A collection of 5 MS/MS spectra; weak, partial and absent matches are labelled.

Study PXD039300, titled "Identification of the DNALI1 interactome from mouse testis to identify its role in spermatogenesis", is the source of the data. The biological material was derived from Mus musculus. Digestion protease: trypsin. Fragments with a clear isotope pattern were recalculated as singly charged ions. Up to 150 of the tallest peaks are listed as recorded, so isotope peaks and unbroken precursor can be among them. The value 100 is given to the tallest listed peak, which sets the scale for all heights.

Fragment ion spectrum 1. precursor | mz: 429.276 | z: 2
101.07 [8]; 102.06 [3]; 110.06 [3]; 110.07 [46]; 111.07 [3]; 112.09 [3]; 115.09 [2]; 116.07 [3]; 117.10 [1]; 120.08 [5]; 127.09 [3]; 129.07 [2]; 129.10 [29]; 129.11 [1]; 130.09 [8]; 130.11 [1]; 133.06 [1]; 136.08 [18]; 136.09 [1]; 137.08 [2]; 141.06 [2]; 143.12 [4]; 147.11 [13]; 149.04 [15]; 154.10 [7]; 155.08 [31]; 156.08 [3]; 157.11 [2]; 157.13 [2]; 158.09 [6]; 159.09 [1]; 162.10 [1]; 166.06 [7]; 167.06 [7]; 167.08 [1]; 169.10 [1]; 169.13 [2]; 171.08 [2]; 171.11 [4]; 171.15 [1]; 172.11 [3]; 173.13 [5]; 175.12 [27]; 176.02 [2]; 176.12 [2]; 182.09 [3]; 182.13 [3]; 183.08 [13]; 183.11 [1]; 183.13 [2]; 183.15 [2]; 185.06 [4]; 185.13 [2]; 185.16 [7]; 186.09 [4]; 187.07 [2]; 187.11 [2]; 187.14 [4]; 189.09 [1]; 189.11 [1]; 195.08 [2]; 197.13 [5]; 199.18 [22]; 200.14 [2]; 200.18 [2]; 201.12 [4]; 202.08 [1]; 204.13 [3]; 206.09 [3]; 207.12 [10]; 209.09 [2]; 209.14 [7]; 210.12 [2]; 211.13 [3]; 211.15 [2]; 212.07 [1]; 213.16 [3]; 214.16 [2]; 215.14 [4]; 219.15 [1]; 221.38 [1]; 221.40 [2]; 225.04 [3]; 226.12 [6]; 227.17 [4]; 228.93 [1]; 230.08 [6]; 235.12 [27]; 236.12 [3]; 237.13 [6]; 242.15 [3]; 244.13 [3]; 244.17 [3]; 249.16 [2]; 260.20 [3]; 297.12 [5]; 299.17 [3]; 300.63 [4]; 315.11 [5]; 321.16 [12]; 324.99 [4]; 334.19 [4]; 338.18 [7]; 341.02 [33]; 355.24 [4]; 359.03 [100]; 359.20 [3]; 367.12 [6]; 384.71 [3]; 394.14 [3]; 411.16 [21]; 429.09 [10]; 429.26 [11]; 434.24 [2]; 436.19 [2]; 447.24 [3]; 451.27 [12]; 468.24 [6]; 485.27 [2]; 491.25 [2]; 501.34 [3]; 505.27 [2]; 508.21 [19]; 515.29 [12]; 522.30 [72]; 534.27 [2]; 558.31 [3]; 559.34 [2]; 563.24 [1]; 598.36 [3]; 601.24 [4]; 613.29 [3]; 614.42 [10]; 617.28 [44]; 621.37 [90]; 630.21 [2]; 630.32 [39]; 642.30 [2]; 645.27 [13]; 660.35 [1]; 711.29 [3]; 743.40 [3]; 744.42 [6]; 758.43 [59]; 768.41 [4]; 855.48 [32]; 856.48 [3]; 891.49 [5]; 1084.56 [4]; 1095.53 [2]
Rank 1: K[Formyl]SIQIIK
Confidence: 40%
What each peak is: 101.07: Q immonium | 129.10: a1 | 130.09: y1-17 | 130.11: a1 isotope | 147.11: y1 | 226.12: b2-18 | 244.13: b2 | 260.20: y2 | 468.24: b4-17 | 485.27: b4 | 501.34: y4 | 598.36: b5 | 614.42: y5

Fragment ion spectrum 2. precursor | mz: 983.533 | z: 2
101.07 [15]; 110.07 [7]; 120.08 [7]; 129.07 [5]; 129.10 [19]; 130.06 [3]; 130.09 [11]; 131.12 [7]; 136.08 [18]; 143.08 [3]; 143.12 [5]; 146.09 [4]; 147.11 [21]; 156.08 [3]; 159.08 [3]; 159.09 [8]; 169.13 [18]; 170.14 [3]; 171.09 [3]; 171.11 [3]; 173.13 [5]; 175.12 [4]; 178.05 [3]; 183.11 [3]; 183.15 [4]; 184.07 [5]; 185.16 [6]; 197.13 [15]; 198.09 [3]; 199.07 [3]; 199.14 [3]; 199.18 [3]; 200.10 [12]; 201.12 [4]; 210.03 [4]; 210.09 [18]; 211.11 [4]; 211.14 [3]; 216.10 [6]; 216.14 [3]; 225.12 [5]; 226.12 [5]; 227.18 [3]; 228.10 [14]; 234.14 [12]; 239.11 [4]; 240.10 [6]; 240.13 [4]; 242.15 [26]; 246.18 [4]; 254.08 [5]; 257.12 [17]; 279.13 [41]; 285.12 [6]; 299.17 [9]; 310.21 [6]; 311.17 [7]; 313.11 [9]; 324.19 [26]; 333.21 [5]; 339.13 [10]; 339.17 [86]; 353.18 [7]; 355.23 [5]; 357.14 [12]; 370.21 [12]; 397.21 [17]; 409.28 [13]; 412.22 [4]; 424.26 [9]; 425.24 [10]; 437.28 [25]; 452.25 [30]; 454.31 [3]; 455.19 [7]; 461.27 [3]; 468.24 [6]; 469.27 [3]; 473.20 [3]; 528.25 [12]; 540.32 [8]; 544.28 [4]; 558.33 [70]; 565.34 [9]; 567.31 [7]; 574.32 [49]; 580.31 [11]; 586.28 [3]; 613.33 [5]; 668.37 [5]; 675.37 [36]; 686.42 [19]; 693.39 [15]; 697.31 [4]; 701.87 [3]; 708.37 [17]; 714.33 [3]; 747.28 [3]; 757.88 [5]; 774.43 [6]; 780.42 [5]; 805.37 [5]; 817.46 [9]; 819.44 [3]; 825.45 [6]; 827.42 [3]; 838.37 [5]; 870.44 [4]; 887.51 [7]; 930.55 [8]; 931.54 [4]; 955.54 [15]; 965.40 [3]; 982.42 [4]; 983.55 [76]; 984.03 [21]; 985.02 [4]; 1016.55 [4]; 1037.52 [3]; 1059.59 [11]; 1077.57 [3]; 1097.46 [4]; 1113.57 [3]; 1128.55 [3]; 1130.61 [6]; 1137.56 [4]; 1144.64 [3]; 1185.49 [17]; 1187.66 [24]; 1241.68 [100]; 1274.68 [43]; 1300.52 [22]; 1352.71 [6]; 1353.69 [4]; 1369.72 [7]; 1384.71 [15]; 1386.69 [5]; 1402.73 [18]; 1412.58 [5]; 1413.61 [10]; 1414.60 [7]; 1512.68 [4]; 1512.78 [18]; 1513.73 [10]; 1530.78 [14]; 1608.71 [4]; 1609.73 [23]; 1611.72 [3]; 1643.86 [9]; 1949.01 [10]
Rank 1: QVQLQQPGAELVTPGSSVK
Confidence: 70%
Other contenders: QQVLQQPGAELVTPGSSVK (confidence 5%)
What each peak is (first sequence): 101.07: a1 | 129.10: y1-18 | 130.09: y1-17 | 147.11: y1 | 211.11: b2-17 | 226.12: int. PGA | 246.18: y2 | 333.21: y3 | 339.17: b3-17 | 370.21: int. QLQ | 452.25: b4-17 | 468.24: int. PGAEL | 469.27: b4 | 567.31: int. PGAELV | 574.32: y6 | 580.31: b5-17 | 675.37: y7 | 708.37: b6-17 | 774.43: y8 | 887.51: y9 | 1016.55: y10 | 1144.64: y12 | 1241.68: y13 | 1274.68: b12-17 | 1352.71: y14-17 | 1369.72: y14

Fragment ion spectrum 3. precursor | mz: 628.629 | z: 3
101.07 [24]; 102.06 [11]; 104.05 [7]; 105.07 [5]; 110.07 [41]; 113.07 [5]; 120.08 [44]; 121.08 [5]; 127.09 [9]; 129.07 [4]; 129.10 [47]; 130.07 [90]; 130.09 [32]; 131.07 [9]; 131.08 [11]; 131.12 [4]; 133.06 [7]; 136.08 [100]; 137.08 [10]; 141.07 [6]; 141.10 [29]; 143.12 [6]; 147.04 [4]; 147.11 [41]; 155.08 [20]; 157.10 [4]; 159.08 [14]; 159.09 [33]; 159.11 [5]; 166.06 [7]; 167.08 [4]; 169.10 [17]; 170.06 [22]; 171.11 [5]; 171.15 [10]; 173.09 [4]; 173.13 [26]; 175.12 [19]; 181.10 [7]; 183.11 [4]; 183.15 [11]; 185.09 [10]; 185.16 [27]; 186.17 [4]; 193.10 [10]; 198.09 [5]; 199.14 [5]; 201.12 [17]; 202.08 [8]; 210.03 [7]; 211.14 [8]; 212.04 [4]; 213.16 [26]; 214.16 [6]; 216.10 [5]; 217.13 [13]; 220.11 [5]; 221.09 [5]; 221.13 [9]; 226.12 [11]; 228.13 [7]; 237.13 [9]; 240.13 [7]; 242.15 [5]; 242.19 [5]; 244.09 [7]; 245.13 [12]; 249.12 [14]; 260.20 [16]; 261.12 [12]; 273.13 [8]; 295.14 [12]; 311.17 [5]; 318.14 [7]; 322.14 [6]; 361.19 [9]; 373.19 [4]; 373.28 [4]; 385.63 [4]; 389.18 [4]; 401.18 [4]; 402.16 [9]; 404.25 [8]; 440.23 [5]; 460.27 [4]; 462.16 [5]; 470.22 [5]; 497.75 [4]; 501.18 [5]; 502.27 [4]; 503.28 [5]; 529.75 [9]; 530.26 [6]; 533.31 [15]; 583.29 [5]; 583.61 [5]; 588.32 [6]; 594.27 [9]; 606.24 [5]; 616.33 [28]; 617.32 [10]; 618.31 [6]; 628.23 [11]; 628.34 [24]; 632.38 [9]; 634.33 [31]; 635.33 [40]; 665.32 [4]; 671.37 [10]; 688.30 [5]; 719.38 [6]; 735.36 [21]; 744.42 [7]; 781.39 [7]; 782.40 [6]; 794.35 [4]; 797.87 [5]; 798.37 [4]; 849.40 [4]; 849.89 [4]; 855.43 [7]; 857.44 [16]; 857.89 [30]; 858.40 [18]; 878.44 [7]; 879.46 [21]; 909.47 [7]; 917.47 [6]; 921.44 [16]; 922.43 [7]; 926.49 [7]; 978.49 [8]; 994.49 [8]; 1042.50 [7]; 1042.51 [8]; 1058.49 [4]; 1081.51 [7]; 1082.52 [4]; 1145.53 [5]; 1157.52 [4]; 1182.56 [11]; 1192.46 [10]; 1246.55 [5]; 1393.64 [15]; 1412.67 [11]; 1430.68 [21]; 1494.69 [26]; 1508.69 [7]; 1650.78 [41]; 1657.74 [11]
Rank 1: APGYTFTSHWM[Oxidation]QWVR as its M+1 isotope
Confidence: 90%
What each peak is: 101.07: Q immonium | 104.05: M immonium | 110.07: H immonium | 120.08: F immonium | 121.08: F immonium isotope | 136.08: Y immonium | 137.08: Y immonium isotope | 141.10: a2 | 159.09: W immonium | 169.10: b2 | 175.12: y1 | 226.12: b3 | 318.14: int. PGY | 322.14: int. GYT | 361.19: a4 | 389.18: b4 | 460.27: y3 | 497.75: y7-64(2+) | 529.75: y7(2+) | 588.32: y4 | 671.37: y5-64 | 735.36: y5 | 857.44: y6-64 | 857.89: y13(2+) | 921.44: y6 | 1058.49: y7 | 1145.53: y8 | 1246.55: y9 | 1393.64: y10 | 1494.69: y11 | 1650.78: y13-64 | 1657.74: y12

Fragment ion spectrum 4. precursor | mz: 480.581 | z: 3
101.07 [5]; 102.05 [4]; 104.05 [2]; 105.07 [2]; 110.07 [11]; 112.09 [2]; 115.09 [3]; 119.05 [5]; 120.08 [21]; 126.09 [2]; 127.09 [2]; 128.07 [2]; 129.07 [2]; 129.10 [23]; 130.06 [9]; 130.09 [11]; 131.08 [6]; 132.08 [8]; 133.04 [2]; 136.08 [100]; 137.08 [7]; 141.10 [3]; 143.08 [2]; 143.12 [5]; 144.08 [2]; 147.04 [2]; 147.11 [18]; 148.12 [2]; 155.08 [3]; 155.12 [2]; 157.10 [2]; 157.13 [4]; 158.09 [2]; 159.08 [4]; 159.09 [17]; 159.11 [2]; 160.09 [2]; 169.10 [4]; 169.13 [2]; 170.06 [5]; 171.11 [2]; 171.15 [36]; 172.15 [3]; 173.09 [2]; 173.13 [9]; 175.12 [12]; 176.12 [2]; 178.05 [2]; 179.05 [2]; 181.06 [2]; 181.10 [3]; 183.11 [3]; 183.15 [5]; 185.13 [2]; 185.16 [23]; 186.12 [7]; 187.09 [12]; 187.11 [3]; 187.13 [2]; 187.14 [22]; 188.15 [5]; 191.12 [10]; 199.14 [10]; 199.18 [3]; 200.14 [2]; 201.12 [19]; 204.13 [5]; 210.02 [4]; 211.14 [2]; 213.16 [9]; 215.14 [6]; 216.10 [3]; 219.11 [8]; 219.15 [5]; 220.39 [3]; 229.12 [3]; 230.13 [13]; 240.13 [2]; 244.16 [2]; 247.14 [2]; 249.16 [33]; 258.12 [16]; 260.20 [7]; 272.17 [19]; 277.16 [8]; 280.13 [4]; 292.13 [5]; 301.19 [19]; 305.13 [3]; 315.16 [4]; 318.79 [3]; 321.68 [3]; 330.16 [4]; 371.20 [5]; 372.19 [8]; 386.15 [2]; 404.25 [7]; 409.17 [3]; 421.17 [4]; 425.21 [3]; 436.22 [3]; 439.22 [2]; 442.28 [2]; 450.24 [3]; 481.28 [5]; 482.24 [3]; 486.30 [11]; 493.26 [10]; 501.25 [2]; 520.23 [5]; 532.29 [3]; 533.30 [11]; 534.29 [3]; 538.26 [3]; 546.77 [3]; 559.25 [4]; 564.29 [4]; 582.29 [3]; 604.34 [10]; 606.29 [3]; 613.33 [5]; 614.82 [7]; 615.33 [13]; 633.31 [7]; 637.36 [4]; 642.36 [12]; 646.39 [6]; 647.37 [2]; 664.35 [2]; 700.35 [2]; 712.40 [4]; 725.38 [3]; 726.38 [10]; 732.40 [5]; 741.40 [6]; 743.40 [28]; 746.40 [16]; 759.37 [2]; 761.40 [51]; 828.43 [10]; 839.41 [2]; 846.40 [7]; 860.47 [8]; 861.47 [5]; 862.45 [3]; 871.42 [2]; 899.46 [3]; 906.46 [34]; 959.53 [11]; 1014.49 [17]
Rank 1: YLAWYQEK[Carbamidomethyl]PGK
Confidence: 75%
What each peak is: 101.07: Q immonium | 102.05: E immonium | 129.10: y1-18 | 130.09: y1-17 | 136.08: Y immonium | 137.08: Y immonium isotope | 147.11: y1 | 148.12: y1 isotope | 159.09: W immonium | 160.09: W immonium isotope | 186.12: y2-18 | 187.11: y2-17 | 187.13: y2-18 isotope | 204.13: y2 | 249.16: a2 | 277.16: b2 | 301.19: y3 | 371.20: int. LAW | 421.17: int. YQE | 486.30: y4 | 538.26: y8-17(2+) | 546.77: y8(2+) | 582.29: y9(2+) | 615.33: y5 | 725.38: y6-18 | 726.38: y6-17 | 743.40: y6 | 906.46: y7

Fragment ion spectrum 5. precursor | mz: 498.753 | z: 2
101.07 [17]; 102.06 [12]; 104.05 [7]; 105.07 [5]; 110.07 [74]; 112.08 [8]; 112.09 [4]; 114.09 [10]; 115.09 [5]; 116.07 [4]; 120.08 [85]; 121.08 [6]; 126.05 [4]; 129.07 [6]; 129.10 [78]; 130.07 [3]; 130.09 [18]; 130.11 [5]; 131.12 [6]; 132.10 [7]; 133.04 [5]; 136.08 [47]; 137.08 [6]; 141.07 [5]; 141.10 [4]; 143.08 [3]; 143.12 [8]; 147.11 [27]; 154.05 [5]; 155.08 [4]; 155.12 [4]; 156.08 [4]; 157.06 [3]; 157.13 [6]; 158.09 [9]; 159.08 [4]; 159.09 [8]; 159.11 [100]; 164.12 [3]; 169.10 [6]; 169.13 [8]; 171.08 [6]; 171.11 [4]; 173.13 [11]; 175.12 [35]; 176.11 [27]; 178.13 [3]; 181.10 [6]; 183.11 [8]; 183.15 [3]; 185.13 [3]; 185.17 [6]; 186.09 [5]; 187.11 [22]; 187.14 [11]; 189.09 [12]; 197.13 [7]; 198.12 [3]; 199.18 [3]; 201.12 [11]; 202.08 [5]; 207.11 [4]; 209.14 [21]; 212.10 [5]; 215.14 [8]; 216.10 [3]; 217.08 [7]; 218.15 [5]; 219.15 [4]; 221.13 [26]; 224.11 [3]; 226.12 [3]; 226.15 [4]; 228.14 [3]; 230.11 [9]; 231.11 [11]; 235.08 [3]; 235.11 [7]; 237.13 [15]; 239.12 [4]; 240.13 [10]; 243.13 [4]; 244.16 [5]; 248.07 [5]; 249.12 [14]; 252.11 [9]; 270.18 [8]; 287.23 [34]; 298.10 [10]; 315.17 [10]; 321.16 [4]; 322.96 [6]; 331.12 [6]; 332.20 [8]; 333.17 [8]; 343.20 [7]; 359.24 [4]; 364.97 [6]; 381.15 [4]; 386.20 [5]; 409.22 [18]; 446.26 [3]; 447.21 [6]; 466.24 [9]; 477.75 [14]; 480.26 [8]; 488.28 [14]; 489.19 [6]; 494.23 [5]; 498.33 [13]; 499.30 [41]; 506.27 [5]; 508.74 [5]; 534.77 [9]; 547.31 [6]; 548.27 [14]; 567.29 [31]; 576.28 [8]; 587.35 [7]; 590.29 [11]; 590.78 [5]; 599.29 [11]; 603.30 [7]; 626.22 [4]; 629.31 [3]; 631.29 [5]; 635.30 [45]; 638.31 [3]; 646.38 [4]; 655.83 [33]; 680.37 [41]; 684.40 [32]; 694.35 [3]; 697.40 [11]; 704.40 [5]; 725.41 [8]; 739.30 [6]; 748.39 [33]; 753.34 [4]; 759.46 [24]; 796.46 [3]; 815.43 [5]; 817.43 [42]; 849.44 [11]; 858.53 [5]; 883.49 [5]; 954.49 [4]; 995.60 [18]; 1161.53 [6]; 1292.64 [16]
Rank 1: FTISTDNAK
Confidence: 75%
What each peak is: 120.08: F immonium | 121.08: F immonium isotope | 129.10: y1-18 | 130.09: y1-17 | 130.11: y1-18 isotope | 147.11: y1 | 201.12: y2-17 | 218.15: y2 | 221.13: a2 | 224.11: y4(2+) | 231.11: b2-18 | 249.12: b2 | 315.17: y3-17 | 331.12: int. TDN | 332.20: y3 | 548.27: y5 | 635.30: y6 | 748.39: y7 | 849.44: y8